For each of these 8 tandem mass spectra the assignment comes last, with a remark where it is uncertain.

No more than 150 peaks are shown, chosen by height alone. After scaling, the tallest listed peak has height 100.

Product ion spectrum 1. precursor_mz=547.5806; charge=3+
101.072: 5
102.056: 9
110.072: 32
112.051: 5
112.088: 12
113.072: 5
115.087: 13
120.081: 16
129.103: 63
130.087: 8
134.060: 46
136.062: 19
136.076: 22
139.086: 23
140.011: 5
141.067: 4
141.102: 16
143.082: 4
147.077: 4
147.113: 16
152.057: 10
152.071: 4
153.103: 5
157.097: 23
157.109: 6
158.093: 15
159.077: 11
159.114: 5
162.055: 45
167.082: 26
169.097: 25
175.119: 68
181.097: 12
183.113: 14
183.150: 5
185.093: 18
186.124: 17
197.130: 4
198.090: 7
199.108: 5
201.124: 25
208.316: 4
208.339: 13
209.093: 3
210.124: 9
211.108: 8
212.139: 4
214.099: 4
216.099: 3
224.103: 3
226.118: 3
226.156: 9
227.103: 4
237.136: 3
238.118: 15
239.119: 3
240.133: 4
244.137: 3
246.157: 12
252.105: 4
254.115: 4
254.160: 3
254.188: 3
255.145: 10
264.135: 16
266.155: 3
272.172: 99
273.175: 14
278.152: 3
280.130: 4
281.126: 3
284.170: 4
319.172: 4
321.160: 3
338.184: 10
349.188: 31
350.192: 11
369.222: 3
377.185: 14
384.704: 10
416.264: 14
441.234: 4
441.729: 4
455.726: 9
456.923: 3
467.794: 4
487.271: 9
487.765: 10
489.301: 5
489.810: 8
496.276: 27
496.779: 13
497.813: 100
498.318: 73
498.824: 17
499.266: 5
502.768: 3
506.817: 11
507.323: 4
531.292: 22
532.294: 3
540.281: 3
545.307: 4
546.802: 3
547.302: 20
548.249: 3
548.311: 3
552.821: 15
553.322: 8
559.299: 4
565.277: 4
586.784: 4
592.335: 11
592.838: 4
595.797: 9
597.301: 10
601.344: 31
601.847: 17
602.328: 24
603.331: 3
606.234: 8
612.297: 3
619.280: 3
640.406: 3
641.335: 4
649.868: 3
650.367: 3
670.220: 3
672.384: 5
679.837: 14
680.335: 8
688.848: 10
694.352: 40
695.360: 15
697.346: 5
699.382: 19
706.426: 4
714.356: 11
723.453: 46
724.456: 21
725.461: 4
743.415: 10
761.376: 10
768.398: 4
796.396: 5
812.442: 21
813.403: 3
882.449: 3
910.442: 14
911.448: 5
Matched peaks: {"175.119": "y1 +R", "246.157": "y2 +A", "761.376": "y7", "502.768": "y9++ +RS", "595.797": "y11++ +AD", "185.093": "b2 +SP", "157.109": "y1-H2O", "158.093": "y1-NH3", "586.784": "y11-H2O++", "679.837": "y13-H3PO4++", "167.082": "b2-H2O", "254.115": "b3-H3PO4", "157.097": "a2", "102.056": "E immonium", "112.088": "R-NH3 immonium", "680.335": "y13-H3PO4++ isotope"}
Candidate sequences:
#1 SPS[Phospho]VADRSPSTTEAR, tentative, 50%
#2 S[Phospho]PSVADRSPSTTEAR, speculative, 25%
#3 SPSVADRS[Phospho]PSTTEAR, speculative, 15%
Positional isomers that this scan does not fully resolve.
Source protein: ADF-H domain-containing protein (NCU00432, U9W3H7)

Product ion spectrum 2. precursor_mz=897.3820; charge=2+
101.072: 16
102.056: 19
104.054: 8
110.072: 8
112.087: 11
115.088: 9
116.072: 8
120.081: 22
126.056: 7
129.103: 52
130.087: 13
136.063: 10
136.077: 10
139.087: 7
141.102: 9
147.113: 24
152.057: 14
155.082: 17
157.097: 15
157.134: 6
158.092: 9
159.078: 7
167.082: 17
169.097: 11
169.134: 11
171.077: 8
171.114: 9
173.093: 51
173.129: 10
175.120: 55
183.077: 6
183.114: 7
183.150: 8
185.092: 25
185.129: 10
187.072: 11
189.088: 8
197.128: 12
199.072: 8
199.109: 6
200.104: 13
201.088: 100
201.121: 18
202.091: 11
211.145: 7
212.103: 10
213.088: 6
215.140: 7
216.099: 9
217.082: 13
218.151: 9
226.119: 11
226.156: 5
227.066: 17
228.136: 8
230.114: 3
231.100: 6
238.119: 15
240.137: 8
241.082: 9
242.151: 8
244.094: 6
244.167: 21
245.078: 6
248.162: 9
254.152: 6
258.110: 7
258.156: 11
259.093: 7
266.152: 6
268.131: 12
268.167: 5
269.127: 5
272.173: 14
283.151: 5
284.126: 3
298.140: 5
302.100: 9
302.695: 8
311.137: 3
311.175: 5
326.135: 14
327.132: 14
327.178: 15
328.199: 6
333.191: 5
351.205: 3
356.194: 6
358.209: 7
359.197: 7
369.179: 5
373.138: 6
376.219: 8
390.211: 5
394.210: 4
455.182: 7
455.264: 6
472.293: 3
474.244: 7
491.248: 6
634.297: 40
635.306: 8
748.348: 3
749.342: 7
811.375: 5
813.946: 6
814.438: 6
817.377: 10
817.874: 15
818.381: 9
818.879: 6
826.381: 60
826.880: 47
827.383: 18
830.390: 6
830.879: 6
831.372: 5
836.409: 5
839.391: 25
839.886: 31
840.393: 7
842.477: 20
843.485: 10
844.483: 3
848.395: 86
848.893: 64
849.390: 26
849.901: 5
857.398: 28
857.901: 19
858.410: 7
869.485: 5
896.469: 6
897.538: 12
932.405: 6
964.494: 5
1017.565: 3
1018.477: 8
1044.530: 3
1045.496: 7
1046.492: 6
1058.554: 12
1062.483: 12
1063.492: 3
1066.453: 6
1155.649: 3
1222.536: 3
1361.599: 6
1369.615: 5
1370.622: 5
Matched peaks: {"175.120": "y1 +R", "634.297": "y5", "1066.453": "y9", "1222.536": "y11 +GV", "1369.615": "y12 +F", "258.156": "b2 +RT", "158.092": "y1-NH3", "327.178": "b3-H3PO4", "474.244": "b4-H3PO4", "1062.483": "b10-H3PO4", "848.395": "parent-H3PO4++", "101.072": "Q immonium", "102.056": "E immonium", "104.054": "M immonium", "112.087": "R-NH3 immonium", "120.081": "F immonium", "635.306": "y5 isotope", "848.893": "parent-H3PO4++ isotope", "849.390": "parent-H3PO4++ 2nd isotope", "1063.492": "b10-H3PO4 isotope", "1370.622": "y12 isotope"}
Candidate sequences:
#1 RTS[Phospho]FGVTSEDMAQER, fair, 80%

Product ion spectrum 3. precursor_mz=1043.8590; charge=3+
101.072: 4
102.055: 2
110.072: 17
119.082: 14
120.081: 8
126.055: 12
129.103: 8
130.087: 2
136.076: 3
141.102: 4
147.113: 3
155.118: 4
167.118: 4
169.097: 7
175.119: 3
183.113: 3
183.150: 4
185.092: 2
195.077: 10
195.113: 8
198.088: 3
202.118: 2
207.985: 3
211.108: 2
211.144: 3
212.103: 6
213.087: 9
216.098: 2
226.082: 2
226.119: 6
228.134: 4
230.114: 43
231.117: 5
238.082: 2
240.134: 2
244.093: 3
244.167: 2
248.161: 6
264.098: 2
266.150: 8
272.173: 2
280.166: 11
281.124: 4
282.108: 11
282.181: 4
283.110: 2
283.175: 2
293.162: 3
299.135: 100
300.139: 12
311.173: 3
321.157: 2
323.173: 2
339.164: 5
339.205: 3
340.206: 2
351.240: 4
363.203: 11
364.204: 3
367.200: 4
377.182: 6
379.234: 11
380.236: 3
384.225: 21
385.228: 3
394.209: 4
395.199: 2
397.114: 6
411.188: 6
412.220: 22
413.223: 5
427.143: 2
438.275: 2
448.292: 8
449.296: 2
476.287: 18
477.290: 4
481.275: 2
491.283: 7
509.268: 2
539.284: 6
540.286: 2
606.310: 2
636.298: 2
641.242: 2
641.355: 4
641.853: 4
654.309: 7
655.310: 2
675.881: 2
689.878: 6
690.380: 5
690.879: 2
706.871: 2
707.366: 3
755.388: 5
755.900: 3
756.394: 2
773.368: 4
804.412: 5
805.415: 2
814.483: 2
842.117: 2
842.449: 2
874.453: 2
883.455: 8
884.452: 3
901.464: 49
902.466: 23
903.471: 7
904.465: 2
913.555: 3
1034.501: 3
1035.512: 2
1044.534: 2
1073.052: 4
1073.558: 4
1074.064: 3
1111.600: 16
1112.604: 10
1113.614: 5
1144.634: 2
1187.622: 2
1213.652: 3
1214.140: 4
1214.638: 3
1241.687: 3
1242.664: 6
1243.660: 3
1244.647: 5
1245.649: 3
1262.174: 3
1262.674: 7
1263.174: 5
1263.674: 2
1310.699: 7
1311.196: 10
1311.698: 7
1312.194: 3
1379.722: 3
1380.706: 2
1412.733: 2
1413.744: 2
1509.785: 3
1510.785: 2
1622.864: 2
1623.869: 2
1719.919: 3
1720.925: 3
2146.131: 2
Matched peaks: {"147.113": "y1 +K", "248.161": "y2 +T", "491.283": "y4 +KD", "606.310": "y5 +D", "707.366": "y6 +T", "804.412": "y7 +P", "901.464": "y8 +P", "1111.600": "y10 +PI", "1073.052": "y19++", "1213.652": "y22++ +PAL", "1262.174": "y23++ +P", "1310.699": "y24++ +P", "230.114": "b2 +TQ", "397.114": "b3 +S[Phospho]", "129.103": "y1-H2O", "130.087": "y1-NH3", "883.455": "y8-H2O", "212.103": "b2-H2O", "213.087": "b2-NH3", "299.135": "b3-H3PO4", "412.220": "b4-H3PO4", "509.268": "b5-H3PO4", "202.118": "a2", "141.102": "int(PA-CO)", "167.118": "int(PP-CO)", "169.097": "int(PA)", "183.150": "int(LP-CO)", "195.113": "int(PP)", "211.144": "int(LP)", "226.119": "int(PQ)", "266.150": "int(PPA)", "282.181": "int(PAL)", "339.205": "int(LPQ)", "363.203": "int(PPPA)", "379.234": "int(PPAL)", "411.188": "int(PPTD)", "438.275": "int(PQLV)", "476.287": "int(PPPAL)", "539.284": "int(PPTDK)", "654.309": "int(PPTDKD)", "101.072": "Q immonium", "102.055": "E immonium", "110.072": "H immonium", "231.117": "b2 isotope", "300.139": "b3-H3PO4 isotope", "364.204": "int(PPPA) isotope", "380.236": "int(PPAL) isotope", "413.223": "b4-H3PO4 isotope", "477.290": "int(PPPAL) isotope", "540.286": "int(PPTDK) isotope", "655.310": "int(PPTDKD) isotope", "805.415": "y7 isotope", "884.452": "y8-H2O isotope", "902.466": "y8 isotope", "903.471": "y8 2nd isotope", "1073.558": "y19++ isotope", "1074.064": "y19++ 2nd isotope", "1112.604": "y10 isotope", "1113.614": "y10 2nd isotope", "1262.674": "y23++ isotope", "1263.174": "y23++ 2nd isotope", "1263.674": "y23++ 3rd isotope", "1311.196": "y24++ isotope", "1311.698": "y24++ 2nd isotope", "1312.194": "y24++ 3rd isotope"}
Candidate sequences:
#1 TQS[Phospho]LPPPALPQLVAEQHMPIPPTDKDTK, firm, 98%
Intensity explained: 65% | Bond coverage: 14 of 27 | Source protein: Nucleolar essential protein 1 (NCU02428, V5IKE3)

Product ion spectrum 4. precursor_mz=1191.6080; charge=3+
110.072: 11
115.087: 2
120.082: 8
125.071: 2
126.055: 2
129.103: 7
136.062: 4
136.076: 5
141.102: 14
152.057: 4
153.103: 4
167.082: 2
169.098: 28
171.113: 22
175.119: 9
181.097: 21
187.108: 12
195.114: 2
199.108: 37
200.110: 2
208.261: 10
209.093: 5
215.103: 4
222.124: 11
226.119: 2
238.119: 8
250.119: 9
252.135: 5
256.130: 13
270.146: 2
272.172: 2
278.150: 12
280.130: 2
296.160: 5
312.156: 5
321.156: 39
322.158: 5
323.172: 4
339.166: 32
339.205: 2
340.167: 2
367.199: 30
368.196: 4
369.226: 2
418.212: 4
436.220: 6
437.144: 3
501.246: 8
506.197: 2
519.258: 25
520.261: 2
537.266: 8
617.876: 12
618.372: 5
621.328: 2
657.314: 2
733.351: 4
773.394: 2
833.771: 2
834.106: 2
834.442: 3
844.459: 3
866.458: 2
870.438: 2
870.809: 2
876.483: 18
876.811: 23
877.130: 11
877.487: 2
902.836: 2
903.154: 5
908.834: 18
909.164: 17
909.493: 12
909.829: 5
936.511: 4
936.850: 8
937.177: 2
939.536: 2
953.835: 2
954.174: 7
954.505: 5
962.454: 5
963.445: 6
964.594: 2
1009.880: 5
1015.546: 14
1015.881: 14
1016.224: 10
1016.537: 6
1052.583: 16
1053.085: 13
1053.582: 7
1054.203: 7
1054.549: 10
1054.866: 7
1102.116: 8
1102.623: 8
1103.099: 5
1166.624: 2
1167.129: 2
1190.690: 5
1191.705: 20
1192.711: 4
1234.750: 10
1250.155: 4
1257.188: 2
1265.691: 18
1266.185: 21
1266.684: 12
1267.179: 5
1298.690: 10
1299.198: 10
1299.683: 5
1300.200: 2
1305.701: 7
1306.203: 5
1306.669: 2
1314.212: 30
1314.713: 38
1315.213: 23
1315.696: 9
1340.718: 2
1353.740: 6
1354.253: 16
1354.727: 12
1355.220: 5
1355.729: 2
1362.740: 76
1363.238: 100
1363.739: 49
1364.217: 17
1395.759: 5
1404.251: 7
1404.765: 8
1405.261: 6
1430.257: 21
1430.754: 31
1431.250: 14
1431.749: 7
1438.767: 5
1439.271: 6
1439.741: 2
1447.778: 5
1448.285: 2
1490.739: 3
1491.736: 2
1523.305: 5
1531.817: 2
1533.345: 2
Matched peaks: {"964.594": "y9", "1234.750": "y11 +NR", "617.876": "y11++", "939.536": "y17++", "1052.583": "y19++ +PE", "1102.116": "y20++ +V", "1166.624": "y21++ +E", "1265.691": "y23++ +PT", "1314.212": "y24++ +P", "1362.740": "y25++ +P", "215.103": "b2 +DV", "312.156": "b3 +P", "129.103": "y1-H2O", "1257.188": "y23-NH3++", "1305.701": "y24-NH3++", "1353.740": "y25-H2O++", "1404.251": "y26-H3PO4++", "1447.778": "y27-H3PO4++", "1531.817": "y29-H3PO4++", "187.108": "a2", "238.119": "int(PAS-H2O)", "252.135": "int(TPA-H2O)", "256.130": "int(PAS)", "270.146": "int(TPA)", "278.150": "int(PTP-H2O)", "296.160": "int(PTP)", "367.199": "int(PTPA)", "437.144": "int(PAST[Phospho])", "621.328": "int(PPPTEV)", "618.372": "y11++ isotope", "1053.085": "y19++ isotope", "1053.582": "y19++ 2nd isotope", "1102.623": "y20++ isotope", "1167.129": "y21++ isotope", "1266.185": "y23++ isotope", "1266.684": "y23++ 2nd isotope", "1267.179": "y23++ 3rd isotope", "1306.203": "y24-NH3++ isotope", "1314.713": "y24++ isotope", "1315.213": "y24++ 2nd isotope", "1354.253": "y25-H2O++ isotope", "1363.238": "y25++ isotope", "1363.739": "y25++ 2nd isotope", "1448.285": "y27-H3PO4++ isotope"}
Candidate sequences:
#1 DVPTPAST[Phospho]PPPTEVPETLVQSDNRPRPLVSPAK, fair, 75%
#2 DVPTPAS[Phospho]TPPPTEVPETLVQSDNRPRPLVSPAK, speculative, 10%
Positional isomers that this scan does not fully resolve.
Source protein: Ribonucleoside-diphosphate reductase large chain (rnr-1, Q9UW15)

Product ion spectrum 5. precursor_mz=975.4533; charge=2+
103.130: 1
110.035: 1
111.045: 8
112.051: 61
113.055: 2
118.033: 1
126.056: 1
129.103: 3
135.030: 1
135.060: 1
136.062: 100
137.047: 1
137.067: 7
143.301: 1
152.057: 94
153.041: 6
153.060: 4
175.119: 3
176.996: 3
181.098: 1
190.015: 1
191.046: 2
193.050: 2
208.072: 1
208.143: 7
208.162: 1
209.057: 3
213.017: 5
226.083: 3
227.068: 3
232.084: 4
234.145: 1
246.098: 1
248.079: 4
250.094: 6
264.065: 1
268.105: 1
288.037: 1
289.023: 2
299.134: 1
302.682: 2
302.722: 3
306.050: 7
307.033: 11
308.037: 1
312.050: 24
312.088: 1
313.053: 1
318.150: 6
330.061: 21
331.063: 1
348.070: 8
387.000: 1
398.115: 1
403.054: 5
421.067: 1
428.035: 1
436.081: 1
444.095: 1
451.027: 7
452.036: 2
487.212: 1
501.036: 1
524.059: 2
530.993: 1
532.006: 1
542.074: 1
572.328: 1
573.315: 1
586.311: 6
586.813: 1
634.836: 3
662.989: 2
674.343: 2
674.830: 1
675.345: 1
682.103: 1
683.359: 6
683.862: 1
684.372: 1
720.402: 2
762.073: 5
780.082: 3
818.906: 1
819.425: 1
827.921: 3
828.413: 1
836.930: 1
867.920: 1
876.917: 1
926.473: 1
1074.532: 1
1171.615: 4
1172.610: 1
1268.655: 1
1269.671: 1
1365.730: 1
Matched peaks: {"720.402": "y7", "1171.615": "y12", "586.311": "y12++", "1268.655": "y13 +P", "634.836": "y13++", "1365.730": "y14 +P", "683.359": "y14++", "129.103": "y1-H2O", "487.212": "b5-H3PO4", "926.473": "parent-H3PO4++", "586.813": "y12++ isotope", "683.862": "y14++ isotope", "1172.610": "y12 isotope"}
Candidate sequences:
#1 T[Phospho]STNTPPPPAADTGASTRK, speculative, 35%
#2 TSTNT[Phospho]PPPPAADTGASTRK, speculative, 15%
Positional isomers that this scan does not fully resolve.

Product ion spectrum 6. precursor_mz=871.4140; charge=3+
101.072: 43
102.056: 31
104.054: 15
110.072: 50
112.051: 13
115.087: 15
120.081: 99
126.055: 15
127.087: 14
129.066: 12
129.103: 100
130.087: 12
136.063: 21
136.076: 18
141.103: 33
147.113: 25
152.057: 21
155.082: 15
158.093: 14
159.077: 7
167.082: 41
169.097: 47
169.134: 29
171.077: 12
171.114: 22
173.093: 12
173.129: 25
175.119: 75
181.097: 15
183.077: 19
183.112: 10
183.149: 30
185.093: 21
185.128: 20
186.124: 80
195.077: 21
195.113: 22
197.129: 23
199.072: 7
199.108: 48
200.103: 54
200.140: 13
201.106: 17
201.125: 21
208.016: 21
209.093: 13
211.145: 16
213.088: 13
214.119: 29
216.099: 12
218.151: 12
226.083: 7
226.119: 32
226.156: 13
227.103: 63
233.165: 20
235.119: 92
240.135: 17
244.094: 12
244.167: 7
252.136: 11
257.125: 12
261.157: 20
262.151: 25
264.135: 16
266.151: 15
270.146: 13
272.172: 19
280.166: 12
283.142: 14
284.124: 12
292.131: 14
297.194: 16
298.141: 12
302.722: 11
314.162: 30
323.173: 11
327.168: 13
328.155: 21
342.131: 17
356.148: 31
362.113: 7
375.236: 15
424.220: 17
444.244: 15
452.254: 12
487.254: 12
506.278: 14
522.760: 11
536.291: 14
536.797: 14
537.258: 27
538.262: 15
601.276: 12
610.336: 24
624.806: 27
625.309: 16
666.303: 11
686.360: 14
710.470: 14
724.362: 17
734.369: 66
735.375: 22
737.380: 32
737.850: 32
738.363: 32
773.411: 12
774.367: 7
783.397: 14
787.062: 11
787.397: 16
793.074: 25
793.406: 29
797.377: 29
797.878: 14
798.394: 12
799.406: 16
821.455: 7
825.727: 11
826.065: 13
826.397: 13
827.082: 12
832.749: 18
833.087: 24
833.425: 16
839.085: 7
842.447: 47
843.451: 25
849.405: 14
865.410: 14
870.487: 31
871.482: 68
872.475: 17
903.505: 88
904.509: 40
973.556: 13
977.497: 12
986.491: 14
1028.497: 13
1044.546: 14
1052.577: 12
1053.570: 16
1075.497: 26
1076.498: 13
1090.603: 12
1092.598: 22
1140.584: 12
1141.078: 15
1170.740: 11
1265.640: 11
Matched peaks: {"175.119": "y1 +R", "272.172": "y2 +P", "610.336": "y6", "903.505": "y9 +PPV", "452.254": "y9++", "986.491": "y20++", "825.727": "y24+++", "235.119": "b2 +HP", "158.093": "y1-NH3", "200.103": "y4-NH3++", "487.254": "y10-NH3++", "977.497": "y20-H2O++", "314.162": "b3-H2O", "865.410": "parent-H2O+++", "101.072": "Q immonium", "110.072": "H immonium", "826.065": "y24+++ isotope", "826.397": "y24+++ 2nd isotope", "904.509": "y9 isotope"}
Candidate sequences:
#1 HPPQT[Phospho]PSGPSRPDTSSPPVPPSGPR, fair, 75%
#2 HPPQTPSGPSRPDTSS[Phospho]PPVPPSGPR, speculative, 5%
Positional isomers that this scan does not fully resolve.

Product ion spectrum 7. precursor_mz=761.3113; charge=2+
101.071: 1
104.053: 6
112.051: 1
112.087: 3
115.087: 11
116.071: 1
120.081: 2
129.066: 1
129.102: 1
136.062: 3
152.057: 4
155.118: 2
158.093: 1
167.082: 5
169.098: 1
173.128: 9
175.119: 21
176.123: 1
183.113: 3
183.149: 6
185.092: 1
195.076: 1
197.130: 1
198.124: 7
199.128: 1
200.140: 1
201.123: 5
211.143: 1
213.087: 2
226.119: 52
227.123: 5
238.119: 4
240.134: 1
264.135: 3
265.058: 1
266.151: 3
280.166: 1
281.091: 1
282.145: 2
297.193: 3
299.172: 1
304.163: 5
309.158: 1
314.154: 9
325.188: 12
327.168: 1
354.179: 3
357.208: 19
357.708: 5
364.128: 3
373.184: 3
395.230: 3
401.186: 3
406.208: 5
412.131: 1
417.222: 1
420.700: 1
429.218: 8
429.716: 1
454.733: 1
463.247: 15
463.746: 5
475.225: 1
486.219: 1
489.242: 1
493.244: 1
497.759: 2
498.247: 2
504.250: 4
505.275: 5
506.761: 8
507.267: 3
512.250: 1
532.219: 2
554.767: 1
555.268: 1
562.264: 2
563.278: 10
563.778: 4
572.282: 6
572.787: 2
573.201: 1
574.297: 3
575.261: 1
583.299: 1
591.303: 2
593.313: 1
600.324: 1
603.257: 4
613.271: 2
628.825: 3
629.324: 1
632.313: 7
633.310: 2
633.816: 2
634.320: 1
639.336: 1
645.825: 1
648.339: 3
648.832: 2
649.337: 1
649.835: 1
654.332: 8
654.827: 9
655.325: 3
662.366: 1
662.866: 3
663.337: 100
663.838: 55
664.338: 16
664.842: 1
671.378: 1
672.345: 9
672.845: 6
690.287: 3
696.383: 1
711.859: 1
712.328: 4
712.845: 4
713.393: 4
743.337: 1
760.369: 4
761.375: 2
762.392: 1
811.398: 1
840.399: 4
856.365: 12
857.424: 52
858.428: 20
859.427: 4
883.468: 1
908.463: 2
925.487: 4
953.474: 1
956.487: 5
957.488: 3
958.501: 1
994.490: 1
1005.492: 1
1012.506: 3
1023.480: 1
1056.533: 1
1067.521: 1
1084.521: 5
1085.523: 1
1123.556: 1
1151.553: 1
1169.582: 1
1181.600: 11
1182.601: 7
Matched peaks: {"175.119": "y1 +R", "304.163": "y2 +E", "811.398": "y6", "1023.480": "y8 +PD", "281.091": "b2 +S[Phospho]L", "412.131": "b3 +M", "158.093": "y1-NH3", "373.184": "y3-H3PO4", "600.324": "y5-H3PO4", "713.393": "y6-H3PO4", "357.208": "y6-H3PO4++", "925.487": "y8-H3PO4", "463.247": "y8-H3PO4++", "1012.506": "y9-H3PO4", "506.761": "y9-H3PO4++", "572.282": "y10-H3PO4++", "628.825": "y11-H3PO4++", "183.113": "b2-H3PO4", "314.154": "b3-H3PO4", "401.186": "b4-H3PO4", "498.247": "b5-H3PO4", "613.271": "b6-H3PO4", "953.474": "b9-H3PO4", "712.328": "parent-H3PO4++", "429.218": "int(LMSP)", "104.053": "M immonium", "112.087": "R-NH3 immonium", "176.123": "y1 isotope", "357.708": "y6-H3PO4++ isotope", "463.746": "y8-H3PO4++ isotope", "507.267": "y9-H3PO4++ isotope", "572.787": "y10-H3PO4++ isotope", "629.324": "y11-H3PO4++ isotope"}
Candidate sequences:
#1 S[Phospho]LMSPDIARS[Phospho]ER, firm, 99%
Intensity explained: 20% | Bond coverage: 6 of 11 | Source protein: Mitochondrial ribosomal protein subunit S4 (NCU10311, A7UXE7)

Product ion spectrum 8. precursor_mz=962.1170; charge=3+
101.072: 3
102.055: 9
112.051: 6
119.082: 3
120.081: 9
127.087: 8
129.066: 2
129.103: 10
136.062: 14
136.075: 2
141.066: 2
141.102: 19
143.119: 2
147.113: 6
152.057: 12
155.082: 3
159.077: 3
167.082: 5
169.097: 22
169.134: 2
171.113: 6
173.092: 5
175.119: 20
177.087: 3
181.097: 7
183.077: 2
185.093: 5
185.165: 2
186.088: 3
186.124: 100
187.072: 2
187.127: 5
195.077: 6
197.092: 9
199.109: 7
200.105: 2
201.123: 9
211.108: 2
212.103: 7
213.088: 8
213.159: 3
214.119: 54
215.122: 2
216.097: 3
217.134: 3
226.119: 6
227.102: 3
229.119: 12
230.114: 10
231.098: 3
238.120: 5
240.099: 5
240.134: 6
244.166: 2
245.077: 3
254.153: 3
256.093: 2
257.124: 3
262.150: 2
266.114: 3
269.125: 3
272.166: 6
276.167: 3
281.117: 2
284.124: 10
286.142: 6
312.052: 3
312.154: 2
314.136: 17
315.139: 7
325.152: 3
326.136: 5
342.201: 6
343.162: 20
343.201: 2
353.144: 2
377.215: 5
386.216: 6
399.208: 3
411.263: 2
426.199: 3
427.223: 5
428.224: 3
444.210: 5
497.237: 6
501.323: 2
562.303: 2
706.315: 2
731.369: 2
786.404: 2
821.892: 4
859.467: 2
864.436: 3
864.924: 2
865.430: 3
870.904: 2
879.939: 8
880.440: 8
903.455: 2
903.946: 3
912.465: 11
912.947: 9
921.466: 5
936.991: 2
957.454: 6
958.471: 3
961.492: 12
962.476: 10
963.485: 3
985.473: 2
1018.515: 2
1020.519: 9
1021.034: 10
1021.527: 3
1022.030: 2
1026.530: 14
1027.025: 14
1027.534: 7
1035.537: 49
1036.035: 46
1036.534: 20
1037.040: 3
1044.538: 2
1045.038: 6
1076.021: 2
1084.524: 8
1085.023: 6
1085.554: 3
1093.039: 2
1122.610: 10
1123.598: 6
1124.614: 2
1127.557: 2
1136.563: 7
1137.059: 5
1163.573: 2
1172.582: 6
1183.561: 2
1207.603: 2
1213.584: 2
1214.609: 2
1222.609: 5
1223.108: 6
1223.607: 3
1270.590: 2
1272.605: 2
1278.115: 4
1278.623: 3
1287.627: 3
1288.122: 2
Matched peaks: {"175.119": "y1 +R", "276.167": "y2 +T", "377.215": "y3 +T", "957.454": "y8", "1270.590": "y11 +SPE", "985.473": "y18++", "1084.524": "y20++ +PT", "214.119": "b2 +NV", "343.162": "b3 +E", "444.210": "b4 +T", "1127.557": "b11", "879.939": "y17-H3PO4++", "1035.537": "y20-H3PO4++", "1093.039": "y21-H3PO4++", "1136.563": "y22-H3PO4++", "1222.609": "y24-H3PO4++", "197.092": "b2-NH3", "325.152": "b3-H2O", "326.136": "b3-NH3", "426.199": "b4-H2O", "497.237": "b5-H2O", "186.124": "a2", "141.066": "int(AS-H2O)", "143.119": "int(LG-CO)", "155.082": "int(TA-H2O)", "159.077": "int(AS)", "167.082": "int(SP-H2O)", "171.113": "int(LG)", "173.092": "int(TA)", "181.097": "int(PT-H2O)", "185.093": "int(SP)", "185.165": "int(IV-CO)", "186.088": "int(QG)", "199.109": "int(PT)", "201.123": "int(VE-CO)", "211.108": "int(VE-H2O)", "213.088": "int(DP)", "213.159": "int(IV)", "227.102": "int(PE)", "229.119": "int(VE)", "231.098": "int(ET)", "257.124": "int(QQ)", "314.136": "int(DPT)", "411.263": "int(PTIV)", "427.223": "int(DPTI)", "101.072": "Q immonium", "102.055": "E immonium", "187.127": "a2 isotope", "215.122": "b2 isotope", "315.139": "int(DPT) isotope", "428.224": "int(DPTI) isotope", "880.440": "y17-H3PO4++ isotope", "1036.035": "y20-H3PO4++ isotope", "1036.534": "y20-H3PO4++ 2nd isotope", "1037.040": "y20-H3PO4++ 3rd isotope", "1085.023": "y20++ isotope", "1137.059": "y22-H3PO4++ isotope", "1223.108": "y24-H3PO4++ isotope", "1223.607": "y24-H3PO4++ 2nd isotope"}
Candidate sequences:
#1 NVETASDPTIVQQGSSSPELGRSS[Phospho]TTR, tentative, 40%
#2 NVETASDPTIVQQGSSSPELGRS[Phospho]STTR, speculative, 35%
#3 NVETASDPTIVQQGSSS[Phospho]PELGRSSTTR, speculative, 10%
Positional isomers that this scan does not fully resolve.
Source protein: Uncharacterized protein (NCU01283, V5IMD1)

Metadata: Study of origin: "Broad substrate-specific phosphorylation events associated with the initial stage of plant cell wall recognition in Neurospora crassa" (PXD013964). Organism(s): Neurospora crassa. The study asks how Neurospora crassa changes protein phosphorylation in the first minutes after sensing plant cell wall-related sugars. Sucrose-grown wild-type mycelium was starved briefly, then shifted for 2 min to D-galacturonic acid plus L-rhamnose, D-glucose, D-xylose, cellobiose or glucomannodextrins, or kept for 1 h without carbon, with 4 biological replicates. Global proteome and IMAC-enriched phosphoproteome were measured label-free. Enzymatic digestion was performed using trypsin. Acquisition was done on Q Exactive.